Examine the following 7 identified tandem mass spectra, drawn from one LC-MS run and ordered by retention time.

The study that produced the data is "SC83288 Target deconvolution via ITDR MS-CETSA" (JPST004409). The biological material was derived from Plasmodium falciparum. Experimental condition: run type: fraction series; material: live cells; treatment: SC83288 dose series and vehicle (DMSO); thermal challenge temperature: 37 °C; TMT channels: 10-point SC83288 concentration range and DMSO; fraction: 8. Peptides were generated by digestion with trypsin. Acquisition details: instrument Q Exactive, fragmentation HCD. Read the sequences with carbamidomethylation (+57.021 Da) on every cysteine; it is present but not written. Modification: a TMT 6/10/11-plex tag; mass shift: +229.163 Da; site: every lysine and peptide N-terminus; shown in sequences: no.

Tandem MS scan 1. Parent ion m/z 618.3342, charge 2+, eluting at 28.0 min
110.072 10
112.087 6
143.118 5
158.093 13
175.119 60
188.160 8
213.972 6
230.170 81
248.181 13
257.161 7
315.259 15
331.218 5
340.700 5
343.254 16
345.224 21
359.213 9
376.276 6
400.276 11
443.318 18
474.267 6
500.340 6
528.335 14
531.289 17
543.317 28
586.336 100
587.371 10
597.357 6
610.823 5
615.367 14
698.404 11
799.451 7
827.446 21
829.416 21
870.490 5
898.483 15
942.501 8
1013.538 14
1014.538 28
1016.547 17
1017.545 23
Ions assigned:
- 175.119: y1 +R
- 345.224: y3 +AV
- 474.267: y4 +E
- 343.254: b1 +L
- 400.276: b2 +G
- 528.335: b3 +Q
- 615.367: b4 +S
- 158.093: y1-17
- 257.161: y2-17
- 829.416: y8-64
- 597.357: b4-18
- 698.404: b5-64
- 827.446: b6-64
- 898.483: b7-64
- 315.259: a1
- 500.340: a3
- 587.371: a4
- 586.336: parent-64^2
- 112.087: immonium R-17
- 230.170: intact tag
Rank 1: LGQSM(+15.99)EAVR
Posterior probability: 99%

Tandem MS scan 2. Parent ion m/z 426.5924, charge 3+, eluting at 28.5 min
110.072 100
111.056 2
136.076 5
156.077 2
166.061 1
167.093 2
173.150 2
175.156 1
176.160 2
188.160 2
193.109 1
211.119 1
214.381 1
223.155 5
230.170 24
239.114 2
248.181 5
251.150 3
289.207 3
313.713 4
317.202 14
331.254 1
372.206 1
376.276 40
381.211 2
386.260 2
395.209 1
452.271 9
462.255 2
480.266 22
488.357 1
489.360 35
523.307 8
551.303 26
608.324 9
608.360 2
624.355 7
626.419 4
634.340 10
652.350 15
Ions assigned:
- 376.276: y1 +K
- 489.360: y2 +L
- 626.419: y3 +H
- 313.713: y3^2
- 317.202: b1 +S
- 480.266: b2 +Y
- 551.303: b3 +A
- 652.350: b4 +T
- 395.209: b5^2 +H
- 462.255: b2-18
- 634.340: b4-18
- 289.207: a1
- 452.271: a2
- 523.307: a3
- 624.355: a4
- 211.119: int(TH-28)
- 223.155: int(HL-28)
- 239.114: int(TH)
- 251.150: int(HL)
- 110.072: immonium H
- 136.076: immonium Y
- 230.170: intact tag
Rank 1: SYATHLK
Posterior probability: 99%

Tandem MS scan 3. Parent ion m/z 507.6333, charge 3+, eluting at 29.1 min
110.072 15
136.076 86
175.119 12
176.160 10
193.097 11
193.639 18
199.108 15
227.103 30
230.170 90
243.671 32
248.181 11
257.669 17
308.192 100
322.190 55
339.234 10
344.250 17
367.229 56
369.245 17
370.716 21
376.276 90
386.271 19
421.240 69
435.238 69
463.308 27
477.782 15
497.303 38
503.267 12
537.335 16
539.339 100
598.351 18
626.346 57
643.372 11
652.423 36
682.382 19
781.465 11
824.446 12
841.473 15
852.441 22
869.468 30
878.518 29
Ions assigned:
- 376.276: y1 +K
- 539.339: y2 +Y
- 652.423: y3 +I
- 781.465: y4 +E
- 878.518: y5 +P
- 386.271: b1 +R
- 193.639: b1^2
- 257.669: b2^2 +Q
- 643.372: b3 +E
- 322.190: b3^2
- 370.716: b4^2 +P
- 869.468: b5 +E
- 435.238: b5^2
- 497.303: b2-17
- 626.346: b3-17
- 852.441: b5-17
- 841.473: a5
- 199.108: int(EP-28)
- 227.103: int(EP)
- 136.076: immonium Y
- 230.170: intact tag
Rank 1: RQEPEIYK
Posterior probability: 99%

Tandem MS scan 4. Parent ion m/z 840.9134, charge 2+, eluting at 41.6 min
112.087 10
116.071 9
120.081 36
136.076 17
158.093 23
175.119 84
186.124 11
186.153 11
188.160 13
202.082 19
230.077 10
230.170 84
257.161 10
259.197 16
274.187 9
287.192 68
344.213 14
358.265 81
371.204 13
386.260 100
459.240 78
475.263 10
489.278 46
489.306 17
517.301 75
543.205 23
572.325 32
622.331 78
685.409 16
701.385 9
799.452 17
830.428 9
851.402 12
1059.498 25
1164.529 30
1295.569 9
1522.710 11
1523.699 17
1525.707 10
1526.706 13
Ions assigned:
- 175.119: y1 +R
- 274.187: y2 +V
- 475.263: y4 +SN
- 622.331: y5 +F
- 851.402: y7 +ND
- 1164.529: y10 +PSE
- 1295.569: y11 +M
- 287.192: b1 +G
- 386.260: b2 +V
- 517.301: b3 +M
- 701.385: b5 +PS
- 830.428: b6 +E
- 1059.498: b8 +ND
- 158.093: y1-17
- 257.161: y2-17
- 371.204: y3-17
- 259.197: a1
- 358.265: a2
- 489.306: a3
- 202.082: int(SN)
- 230.077: int(ND)
- 543.205: int(PSEND)
- 112.087: immonium R-17
- 120.081: immonium F
- 230.170: intact tag
Rank 1: GVMPSENDFSNVR
Posterior probability: 99%

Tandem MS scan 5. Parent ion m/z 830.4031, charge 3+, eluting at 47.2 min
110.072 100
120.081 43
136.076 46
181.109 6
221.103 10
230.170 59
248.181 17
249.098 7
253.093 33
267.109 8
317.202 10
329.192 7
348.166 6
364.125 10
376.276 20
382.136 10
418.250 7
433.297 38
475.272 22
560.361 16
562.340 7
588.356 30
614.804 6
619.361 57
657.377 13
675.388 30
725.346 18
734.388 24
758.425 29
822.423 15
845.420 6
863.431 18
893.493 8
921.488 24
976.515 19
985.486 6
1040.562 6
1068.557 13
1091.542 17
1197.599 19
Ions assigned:
- 376.276: y1 +K
- 433.297: y2 +G
- 562.340: y3 +E
- 619.361: y4 +G
- 734.388: y5 +D
- 863.431: y6 +E
- 976.515: y7 +L
- 1091.542: y8 +D
- 614.804: y9^2 +H
- 317.202: b1 +S
- 418.250: b2 +T
- 475.272: b3 +G
- 588.356: b4 +I
- 675.388: b5 +S
- 822.423: b6 +M(+15.99)
- 985.486: b7 +Y
- 845.420: y6-18
- 657.377: b5-18
- 758.425: b6-64
- 921.488: b7-64
- 1068.557: b8-64
- 1197.599: b9-64
- 560.361: a4
- 249.098: int(EH-18)
- 253.093: int(HD)
- 267.109: int(EH)
- 364.125: int(EHD-18)
- 382.136: int(EHD)
- 110.072: immonium H
- 120.081: immonium F
- 136.076: immonium Y
- 230.170: intact tag
Rank 1: STGISM(+15.99)YFEHDLEDGEGK
Posterior probability: 99%

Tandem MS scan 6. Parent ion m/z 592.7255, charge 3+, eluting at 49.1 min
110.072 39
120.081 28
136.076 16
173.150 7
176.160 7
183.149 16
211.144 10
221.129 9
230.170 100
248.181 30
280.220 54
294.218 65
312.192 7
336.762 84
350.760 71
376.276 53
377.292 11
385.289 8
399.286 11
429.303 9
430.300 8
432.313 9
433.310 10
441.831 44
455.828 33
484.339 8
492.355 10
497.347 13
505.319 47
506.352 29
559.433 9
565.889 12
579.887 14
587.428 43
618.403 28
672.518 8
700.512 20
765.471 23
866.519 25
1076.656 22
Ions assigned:
- 376.276: y1 +K
- 505.319: y2 +E
- 618.403: y3 +I
- 765.471: y4 +F
- 866.519: y5 +T
- 1076.656: y7 +PI
- 587.428: b1 +K
- 294.218: b1^2
- 700.512: b2 +I
- 350.760: b2^2
- 399.286: b3^2 +P
- 455.828: b4^2 +I
- 506.352: b5^2 +T
- 579.887: b6^2 +F
- 497.347: b5-18^2
- 559.433: a1
- 672.518: a2
- 183.149: int(IP-28)
- 211.144: int(IP)
- 312.192: int(PIT)
- 120.081: immonium F
- 230.170: intact tag
Rank 1: KIPITFIEK
Posterior probability: 99%

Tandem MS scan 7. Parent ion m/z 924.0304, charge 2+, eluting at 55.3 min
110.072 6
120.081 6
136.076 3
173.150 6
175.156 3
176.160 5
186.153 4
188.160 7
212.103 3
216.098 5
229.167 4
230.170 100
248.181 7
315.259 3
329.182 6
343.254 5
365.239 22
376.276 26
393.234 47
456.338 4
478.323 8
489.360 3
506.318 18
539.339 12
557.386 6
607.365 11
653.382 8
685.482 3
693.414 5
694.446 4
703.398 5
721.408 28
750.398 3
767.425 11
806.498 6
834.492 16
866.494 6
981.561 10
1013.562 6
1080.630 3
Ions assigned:
- 376.276: y1 +K
- 539.339: y2 +Y
- 653.382: y3 +N
- 767.425: y4 +N
- 866.494: y5 +V
- 1013.562: y6 +F
- 393.234: b1 +Y
- 506.318: b2 +I
- 607.365: b3 +T
- 721.408: b4 +N
- 834.492: b5 +I
- 981.561: b6 +F
- 1080.630: b7 +V
- 750.398: y4-17
- 703.398: b4-18
- 365.239: a1
- 478.323: a2
- 693.414: a4
- 806.498: a5
- 216.098: int(TN)
- 329.182: int(ITN)
- 120.081: immonium F
- 136.076: immonium Y
- 230.170: intact tag
Rank 1: YITNIFVNNYK
Posterior probability: 99%